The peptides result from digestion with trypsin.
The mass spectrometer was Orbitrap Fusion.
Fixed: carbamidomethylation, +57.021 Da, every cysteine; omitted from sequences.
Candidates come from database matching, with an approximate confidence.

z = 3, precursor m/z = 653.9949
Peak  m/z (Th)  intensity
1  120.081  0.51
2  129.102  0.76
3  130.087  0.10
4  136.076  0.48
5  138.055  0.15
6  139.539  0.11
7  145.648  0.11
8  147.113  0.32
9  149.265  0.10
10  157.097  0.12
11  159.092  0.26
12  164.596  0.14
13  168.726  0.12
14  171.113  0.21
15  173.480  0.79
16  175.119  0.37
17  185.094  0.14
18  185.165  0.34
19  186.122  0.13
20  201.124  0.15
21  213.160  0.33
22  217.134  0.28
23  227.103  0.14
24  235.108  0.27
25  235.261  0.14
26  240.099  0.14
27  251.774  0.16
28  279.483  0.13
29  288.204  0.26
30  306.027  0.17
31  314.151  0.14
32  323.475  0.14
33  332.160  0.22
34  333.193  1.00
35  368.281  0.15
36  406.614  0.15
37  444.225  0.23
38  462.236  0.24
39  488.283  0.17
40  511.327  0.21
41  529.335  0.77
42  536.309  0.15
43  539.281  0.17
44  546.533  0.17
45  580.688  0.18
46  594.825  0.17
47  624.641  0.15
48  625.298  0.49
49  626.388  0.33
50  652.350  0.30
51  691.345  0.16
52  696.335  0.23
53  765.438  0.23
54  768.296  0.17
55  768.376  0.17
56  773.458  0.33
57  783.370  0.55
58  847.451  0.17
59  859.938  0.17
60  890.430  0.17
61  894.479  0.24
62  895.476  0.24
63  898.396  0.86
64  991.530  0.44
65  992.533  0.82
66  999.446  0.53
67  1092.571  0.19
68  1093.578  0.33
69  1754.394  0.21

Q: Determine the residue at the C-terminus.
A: Lysine, symbol K.

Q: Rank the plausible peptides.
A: KISLSPFSTTDSAYEWK
P(correct): 99%

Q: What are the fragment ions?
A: y1 = 147.113, y2 = 333.193, y3 = 462.236, y4 = 625.298, y5 = 696.335, y6 = 783.370, y7 = 898.396, y8 = 999.446, b5 = 529.335, b6 = 626.388, b7 = 773.458, y1-H2O = 129.102, y1-NH3 = 130.087, y3-H2O = 444.225, b5-H2O = 511.327, int SPF-H2O = 314.151, int SPF = 332.160, immonium F = 120.081, immonium Y = 136.076, immonium W = 159.092